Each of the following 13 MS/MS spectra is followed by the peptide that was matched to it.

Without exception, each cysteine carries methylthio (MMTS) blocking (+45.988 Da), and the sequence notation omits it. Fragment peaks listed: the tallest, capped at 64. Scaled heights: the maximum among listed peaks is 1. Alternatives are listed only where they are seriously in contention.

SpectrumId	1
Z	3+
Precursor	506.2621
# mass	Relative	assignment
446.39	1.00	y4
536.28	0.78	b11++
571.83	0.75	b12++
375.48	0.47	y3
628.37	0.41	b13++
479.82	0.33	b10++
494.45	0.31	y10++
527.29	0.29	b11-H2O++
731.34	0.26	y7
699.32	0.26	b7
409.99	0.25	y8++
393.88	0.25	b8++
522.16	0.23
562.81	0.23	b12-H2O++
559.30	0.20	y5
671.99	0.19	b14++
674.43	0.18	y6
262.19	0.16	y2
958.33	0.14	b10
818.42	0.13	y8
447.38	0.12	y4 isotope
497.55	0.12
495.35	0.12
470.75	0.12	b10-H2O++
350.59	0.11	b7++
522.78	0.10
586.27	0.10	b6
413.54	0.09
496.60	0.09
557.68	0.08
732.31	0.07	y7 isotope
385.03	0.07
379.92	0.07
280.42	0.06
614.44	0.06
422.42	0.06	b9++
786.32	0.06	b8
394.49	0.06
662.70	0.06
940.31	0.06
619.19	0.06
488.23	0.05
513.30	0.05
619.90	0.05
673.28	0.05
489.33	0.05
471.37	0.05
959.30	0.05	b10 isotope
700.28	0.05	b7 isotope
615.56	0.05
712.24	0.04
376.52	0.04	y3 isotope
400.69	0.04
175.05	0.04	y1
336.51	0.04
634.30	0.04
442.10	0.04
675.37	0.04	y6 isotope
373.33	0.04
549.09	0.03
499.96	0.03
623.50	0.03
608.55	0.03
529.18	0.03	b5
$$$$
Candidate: ARDDAGLSGDIAISR (confidence 0.99)
Theoretical neutral mass: 1515.7641 Da

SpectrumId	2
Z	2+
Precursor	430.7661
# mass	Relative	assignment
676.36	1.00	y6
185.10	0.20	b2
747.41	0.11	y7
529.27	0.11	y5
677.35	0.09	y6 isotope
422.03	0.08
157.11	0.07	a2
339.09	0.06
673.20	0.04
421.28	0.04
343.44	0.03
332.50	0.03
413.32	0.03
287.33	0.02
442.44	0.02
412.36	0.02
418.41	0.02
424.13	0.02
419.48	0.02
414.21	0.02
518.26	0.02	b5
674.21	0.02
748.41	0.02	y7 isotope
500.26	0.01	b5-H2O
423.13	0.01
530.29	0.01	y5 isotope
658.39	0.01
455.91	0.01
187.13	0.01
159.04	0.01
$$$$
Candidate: IAFSVPVK (confidence 0.99)
Theoretical neutral mass: 859.5167 Da

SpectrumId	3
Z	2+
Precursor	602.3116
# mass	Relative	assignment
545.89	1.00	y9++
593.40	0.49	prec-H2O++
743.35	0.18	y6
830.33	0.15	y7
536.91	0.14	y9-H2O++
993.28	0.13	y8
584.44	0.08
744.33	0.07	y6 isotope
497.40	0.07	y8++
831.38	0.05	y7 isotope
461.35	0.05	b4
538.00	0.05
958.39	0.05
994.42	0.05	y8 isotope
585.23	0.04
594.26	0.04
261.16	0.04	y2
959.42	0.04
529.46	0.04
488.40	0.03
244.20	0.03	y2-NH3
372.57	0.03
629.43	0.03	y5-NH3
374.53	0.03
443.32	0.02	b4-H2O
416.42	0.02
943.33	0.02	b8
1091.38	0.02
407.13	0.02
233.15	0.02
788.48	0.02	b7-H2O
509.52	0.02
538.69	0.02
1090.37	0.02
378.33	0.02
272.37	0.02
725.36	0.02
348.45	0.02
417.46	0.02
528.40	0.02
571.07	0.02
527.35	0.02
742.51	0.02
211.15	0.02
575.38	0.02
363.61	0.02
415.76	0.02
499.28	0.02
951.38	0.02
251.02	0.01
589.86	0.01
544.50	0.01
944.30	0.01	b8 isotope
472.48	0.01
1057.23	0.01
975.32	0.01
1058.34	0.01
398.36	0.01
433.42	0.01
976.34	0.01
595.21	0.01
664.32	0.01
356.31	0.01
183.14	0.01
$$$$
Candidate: IPYSPFTHNK (confidence 0.99)
Theoretical neutral mass: 1202.6084 Da

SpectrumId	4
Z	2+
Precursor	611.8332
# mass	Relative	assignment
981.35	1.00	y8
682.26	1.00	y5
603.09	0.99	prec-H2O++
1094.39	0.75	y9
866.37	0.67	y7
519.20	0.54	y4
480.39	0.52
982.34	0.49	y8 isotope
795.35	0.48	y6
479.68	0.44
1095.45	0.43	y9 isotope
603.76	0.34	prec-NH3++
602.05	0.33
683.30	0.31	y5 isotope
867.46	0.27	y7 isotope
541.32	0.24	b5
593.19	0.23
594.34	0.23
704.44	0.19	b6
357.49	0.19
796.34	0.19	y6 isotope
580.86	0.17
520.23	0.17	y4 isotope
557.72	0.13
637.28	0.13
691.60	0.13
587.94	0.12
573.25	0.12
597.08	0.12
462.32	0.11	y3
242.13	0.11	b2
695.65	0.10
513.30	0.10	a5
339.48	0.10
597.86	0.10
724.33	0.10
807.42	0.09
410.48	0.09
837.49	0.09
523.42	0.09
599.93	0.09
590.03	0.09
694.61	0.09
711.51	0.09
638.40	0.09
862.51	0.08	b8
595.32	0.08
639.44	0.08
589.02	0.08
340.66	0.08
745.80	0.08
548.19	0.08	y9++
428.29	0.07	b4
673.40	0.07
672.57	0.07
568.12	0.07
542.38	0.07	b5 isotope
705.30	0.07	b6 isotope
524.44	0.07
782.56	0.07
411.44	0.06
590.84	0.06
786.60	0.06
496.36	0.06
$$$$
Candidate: KLDALYGTWR (confidence 0.99)
Theoretical neutral mass: 1221.6506 Da

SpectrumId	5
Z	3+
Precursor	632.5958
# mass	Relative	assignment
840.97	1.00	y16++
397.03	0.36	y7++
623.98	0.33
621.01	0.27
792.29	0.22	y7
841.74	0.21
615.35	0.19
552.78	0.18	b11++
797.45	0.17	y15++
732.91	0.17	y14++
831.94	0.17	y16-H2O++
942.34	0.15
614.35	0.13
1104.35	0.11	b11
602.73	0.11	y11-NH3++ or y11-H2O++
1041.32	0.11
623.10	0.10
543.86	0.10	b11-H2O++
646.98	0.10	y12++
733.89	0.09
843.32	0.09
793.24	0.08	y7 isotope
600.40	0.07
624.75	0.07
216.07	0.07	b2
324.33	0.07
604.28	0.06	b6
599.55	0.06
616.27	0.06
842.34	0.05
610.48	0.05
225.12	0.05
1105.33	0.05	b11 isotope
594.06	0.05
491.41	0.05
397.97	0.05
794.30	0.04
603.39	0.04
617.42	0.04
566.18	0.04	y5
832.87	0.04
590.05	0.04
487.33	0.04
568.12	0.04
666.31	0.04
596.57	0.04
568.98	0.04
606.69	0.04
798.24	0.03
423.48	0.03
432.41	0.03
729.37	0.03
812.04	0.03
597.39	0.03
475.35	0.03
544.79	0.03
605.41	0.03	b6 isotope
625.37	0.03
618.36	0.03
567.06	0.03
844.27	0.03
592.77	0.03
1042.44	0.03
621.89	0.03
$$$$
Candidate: SQSEGDAKDGEPEAACQK (confidence 0.90)
Theoretical neutral mass: 1894.7673 Da

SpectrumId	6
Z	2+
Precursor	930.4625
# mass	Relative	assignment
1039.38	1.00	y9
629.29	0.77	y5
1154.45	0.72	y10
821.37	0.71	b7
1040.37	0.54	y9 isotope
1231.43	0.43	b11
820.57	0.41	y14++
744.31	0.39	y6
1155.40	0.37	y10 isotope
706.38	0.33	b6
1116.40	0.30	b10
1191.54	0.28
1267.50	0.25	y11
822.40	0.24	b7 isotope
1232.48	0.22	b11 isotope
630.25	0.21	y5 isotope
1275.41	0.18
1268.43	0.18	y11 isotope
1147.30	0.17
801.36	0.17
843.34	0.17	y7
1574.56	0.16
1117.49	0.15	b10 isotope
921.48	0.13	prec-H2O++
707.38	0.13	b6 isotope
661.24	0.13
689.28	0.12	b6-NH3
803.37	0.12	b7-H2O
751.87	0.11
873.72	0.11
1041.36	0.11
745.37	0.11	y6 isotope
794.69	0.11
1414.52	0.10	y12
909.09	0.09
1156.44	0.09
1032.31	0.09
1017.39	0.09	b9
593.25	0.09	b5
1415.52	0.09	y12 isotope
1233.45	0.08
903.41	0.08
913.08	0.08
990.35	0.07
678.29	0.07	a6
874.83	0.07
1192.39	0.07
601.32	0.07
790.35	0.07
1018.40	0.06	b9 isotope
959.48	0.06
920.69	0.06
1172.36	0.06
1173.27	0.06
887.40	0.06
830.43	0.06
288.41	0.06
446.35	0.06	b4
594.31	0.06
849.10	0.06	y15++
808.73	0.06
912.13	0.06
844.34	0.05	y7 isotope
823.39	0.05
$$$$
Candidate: YGPQFIDPVVDPQEQK (confidence 0.99)
Theoretical neutral mass: 1858.9101 Da

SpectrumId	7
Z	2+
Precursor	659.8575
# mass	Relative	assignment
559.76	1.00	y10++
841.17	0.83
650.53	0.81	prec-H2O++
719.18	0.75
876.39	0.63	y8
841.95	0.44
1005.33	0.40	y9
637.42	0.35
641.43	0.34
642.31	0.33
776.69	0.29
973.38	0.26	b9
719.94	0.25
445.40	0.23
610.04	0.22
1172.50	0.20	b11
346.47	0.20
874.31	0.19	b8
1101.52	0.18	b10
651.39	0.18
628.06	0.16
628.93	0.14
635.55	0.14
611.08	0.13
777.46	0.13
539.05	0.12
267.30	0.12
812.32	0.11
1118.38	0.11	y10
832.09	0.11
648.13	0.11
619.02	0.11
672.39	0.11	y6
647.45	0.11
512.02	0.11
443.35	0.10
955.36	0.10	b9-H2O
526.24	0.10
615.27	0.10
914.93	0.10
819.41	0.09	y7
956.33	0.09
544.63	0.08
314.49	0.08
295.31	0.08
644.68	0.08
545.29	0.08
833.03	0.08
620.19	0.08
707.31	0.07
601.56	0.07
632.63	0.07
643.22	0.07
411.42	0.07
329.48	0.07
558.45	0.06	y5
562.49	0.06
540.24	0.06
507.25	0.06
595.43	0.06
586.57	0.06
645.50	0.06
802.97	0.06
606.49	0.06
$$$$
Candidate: SLLEGM(ox)NLVQAK (confidence 0.99)
Theoretical neutral mass: 1317.6962 Da

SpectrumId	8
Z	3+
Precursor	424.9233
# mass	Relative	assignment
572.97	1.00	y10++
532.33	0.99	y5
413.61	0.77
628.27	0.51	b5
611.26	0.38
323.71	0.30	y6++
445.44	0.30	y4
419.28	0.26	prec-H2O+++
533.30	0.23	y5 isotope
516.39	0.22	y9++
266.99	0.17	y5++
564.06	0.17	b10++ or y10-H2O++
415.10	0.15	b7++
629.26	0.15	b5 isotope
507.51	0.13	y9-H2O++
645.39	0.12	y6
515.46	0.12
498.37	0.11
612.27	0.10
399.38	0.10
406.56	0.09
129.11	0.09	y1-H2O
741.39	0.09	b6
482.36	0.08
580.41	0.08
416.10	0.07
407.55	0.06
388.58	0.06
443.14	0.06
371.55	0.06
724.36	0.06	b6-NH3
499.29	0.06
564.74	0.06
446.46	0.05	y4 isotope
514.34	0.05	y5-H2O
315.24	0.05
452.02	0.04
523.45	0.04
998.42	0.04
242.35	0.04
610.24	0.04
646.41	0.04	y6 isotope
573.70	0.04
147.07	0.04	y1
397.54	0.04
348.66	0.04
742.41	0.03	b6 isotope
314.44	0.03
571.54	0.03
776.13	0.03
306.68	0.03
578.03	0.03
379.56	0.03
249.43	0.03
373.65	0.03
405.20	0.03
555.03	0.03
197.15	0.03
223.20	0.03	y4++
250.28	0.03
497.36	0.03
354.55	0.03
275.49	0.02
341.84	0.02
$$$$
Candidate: KLEQELSGLKK (confidence 0.99)
Theoretical neutral mass: 1271.7449 Da

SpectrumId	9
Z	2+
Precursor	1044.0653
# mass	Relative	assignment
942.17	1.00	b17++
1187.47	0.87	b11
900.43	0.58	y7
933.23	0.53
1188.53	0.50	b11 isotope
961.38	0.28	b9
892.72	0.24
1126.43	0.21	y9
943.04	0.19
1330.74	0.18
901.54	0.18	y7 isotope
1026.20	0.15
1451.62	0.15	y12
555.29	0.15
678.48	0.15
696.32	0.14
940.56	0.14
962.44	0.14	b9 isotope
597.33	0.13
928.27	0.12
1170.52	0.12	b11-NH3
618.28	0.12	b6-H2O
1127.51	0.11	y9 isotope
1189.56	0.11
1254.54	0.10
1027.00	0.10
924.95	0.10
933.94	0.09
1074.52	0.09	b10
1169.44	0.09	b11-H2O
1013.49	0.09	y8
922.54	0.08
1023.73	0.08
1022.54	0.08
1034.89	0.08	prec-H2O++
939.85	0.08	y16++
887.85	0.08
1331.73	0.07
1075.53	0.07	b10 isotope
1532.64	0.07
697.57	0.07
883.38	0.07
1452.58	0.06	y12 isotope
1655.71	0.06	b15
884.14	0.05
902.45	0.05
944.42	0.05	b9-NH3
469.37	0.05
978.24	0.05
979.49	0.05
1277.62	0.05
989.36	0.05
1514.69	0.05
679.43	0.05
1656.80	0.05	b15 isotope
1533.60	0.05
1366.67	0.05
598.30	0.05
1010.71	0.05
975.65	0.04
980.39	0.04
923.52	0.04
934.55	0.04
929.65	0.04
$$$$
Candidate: HAANKNPLDLIPELEKVW (confidence 0.99)
Theoretical neutral mass: 2086.1211 Da

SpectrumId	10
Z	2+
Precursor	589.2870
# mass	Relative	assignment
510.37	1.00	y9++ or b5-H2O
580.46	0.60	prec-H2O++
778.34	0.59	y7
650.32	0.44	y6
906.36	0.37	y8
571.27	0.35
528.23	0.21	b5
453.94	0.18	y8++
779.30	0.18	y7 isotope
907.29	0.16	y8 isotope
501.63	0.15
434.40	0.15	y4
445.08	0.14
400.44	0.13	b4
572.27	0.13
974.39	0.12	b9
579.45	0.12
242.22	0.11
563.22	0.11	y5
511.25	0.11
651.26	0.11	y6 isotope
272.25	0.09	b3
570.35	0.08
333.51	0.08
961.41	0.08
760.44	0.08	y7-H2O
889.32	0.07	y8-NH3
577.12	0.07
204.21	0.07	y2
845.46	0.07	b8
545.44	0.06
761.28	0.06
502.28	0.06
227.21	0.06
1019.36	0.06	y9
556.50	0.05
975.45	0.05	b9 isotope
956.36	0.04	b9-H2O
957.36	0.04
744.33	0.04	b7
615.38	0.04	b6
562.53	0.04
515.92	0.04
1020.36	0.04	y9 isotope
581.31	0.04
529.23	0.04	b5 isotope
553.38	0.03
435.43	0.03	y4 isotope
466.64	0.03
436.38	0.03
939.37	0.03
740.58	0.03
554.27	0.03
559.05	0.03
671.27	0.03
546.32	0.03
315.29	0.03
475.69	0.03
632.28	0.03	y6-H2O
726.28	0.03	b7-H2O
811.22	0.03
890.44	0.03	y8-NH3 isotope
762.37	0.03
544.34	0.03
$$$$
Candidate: SALQQSETEGK (confidence 0.99)
Theoretical neutral mass: 1176.5622 Da

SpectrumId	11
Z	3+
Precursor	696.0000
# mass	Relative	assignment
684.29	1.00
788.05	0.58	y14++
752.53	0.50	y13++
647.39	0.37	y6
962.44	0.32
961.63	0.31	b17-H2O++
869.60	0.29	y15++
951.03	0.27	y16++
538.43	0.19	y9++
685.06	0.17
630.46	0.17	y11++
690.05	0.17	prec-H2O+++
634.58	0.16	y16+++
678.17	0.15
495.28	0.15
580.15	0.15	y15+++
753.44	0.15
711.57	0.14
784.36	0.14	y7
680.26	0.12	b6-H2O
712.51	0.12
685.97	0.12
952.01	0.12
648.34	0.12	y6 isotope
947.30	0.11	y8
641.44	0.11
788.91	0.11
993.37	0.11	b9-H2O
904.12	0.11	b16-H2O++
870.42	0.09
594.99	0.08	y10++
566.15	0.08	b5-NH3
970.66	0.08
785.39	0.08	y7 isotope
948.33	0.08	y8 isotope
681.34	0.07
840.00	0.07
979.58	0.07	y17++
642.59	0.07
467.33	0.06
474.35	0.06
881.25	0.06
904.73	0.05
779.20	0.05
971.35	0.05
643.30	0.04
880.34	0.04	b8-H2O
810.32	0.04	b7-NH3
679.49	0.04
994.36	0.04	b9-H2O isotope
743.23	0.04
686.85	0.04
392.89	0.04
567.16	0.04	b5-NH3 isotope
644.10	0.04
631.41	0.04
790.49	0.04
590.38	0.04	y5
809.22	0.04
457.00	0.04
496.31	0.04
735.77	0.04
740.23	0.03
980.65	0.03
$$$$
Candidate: QGYYADEAIKYHGTVQDK (confidence 0.99)
Theoretical neutral mass: 2084.9803 Da

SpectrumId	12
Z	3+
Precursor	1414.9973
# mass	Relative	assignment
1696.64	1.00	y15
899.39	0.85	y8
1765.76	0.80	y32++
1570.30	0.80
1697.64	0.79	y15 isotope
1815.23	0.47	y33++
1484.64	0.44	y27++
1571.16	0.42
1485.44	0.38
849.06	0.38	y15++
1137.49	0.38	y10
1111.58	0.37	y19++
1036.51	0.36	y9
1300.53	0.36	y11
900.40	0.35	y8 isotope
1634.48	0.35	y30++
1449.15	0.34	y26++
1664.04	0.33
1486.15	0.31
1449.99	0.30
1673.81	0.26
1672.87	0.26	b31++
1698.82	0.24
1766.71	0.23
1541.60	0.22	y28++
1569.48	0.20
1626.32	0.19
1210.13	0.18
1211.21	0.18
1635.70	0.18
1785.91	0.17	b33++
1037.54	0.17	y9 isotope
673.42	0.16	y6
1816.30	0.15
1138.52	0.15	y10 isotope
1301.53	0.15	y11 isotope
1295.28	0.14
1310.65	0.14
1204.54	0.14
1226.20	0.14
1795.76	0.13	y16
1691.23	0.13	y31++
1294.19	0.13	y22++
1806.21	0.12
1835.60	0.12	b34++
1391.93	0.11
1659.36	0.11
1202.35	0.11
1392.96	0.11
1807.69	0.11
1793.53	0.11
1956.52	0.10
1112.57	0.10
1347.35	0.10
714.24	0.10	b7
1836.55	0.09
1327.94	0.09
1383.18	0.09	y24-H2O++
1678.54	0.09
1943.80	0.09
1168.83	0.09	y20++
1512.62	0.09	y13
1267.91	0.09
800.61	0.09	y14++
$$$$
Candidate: AEDEGIVCLEGIAGGPVHIDYNCVPSVIYTHPEVGWVGR (confidence 0.99)
Theoretical neutral mass: 4241.9683 Da

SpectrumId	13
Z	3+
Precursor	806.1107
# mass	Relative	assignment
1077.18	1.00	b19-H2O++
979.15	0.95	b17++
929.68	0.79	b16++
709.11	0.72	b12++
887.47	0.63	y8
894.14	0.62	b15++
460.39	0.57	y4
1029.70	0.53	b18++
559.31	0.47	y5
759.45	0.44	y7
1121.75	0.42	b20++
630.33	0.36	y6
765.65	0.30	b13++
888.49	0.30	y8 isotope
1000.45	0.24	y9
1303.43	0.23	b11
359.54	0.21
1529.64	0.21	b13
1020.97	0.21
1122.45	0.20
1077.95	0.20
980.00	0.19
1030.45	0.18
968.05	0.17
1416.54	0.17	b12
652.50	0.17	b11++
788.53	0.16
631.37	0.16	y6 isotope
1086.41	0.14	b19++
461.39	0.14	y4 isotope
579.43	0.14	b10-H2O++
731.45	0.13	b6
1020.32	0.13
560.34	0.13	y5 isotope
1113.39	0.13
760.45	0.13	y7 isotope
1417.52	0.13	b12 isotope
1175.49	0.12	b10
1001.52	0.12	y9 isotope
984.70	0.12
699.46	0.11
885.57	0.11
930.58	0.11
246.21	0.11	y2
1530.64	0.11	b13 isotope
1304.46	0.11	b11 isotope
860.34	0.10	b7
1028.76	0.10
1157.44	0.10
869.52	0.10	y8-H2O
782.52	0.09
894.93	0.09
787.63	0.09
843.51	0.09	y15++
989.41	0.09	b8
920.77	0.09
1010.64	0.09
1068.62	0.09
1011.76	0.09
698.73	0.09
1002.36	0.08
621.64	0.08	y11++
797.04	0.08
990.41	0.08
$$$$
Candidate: YLNLNLEESVQLIQEAVTLAR (confidence 0.99)
Theoretical neutral mass: 2415.3009 Da

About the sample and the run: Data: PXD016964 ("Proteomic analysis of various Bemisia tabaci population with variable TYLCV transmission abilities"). Taxonomy: Bemisia tabaci. Cleavage enzyme: trypsin. Tandem mass spectra were obtained on LTQ Orbitrap Velos. MS2 resolution: low (0.5 m/z tolerance).